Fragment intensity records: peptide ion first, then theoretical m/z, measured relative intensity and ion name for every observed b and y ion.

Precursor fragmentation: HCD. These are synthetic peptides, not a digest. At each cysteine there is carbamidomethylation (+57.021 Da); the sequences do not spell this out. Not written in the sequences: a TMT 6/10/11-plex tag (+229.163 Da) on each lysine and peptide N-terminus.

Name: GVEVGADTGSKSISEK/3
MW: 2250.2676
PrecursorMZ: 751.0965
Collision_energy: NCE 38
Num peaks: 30
287.192 27 b1
376.276 40 y1
386.260 29 b2
505.318 12 y2
515.303 68 b3
575.366 9 y6++
592.350 39 y3
614.371 27 b4
618.882 8 y7++
647.393 15 y8++
671.393 15 b5
697.916 100 y9++
705.434 14 y4
730.411 24 b11++
742.430 14 b6
755.430 12 y10++
773.927 17 b12++
790.948 6 y11++
792.466 24 y5
819.459 32 y12++
830.470 11 b13++
857.457 68 b7
868.993 25 y13++
873.986 5 b14++
933.515 21 y14++
938.507 13 b15++
958.504 5 b8
983.049 7 y15++
1015.526 5 b9
1102.558 4 b10

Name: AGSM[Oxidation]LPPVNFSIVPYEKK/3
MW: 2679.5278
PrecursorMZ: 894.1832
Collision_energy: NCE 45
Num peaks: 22
120.081 27 immonium F
301.207 15 b1
358.229 12 b2
367.270 4 y2++
376.276 34 y1
431.792 1 y3++
445.261 55 b3
513.323 2 y4++
561.850 17 y5++
592.296 97 b4
611.384 5 y6++
705.380 100 b5
733.534 17 y2
802.433 6 b6
862.576 10 y3
998.554 6 b8
1025.640 6 y4
1112.597 4 b9
1122.692 56 y5
1221.761 8 y6
1334.845 2 y7
1421.877 2 y8

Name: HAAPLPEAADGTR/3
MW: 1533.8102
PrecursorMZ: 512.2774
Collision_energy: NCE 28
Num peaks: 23
175.119 2 y1
219.637 4 b2++
255.155 18 b3++
303.682 22 b4++
333.188 19 y3
360.224 11 b5++
367.229 8 b1
408.696 63 y8++
408.750 3 b6++
438.266 14 b2
448.215 9 y4
465.238 1 y9++
473.271 4 b7++
509.303 100 b3
513.764 4 y10++
519.252 13 y5
590.289 25 y6
606.356 4 b4
719.332 11 y7
719.440 40 b5
816.385 61 y8
929.469 2 y9
1026.521 1 y10

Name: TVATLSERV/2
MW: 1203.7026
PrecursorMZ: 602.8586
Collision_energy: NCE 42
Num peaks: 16
118.086 5 y1
274.187 52 y2
302.177 3 y5++
331.218 72 b1
403.230 6 y3
430.286 45 b2
490.262 9 y4
501.323 67 b3
544.319 35 b8++
602.371 100 b4
704.394 10 y6
715.455 31 b5
775.431 36 y7
802.487 23 b6
874.499 19 y8
931.530 17 b7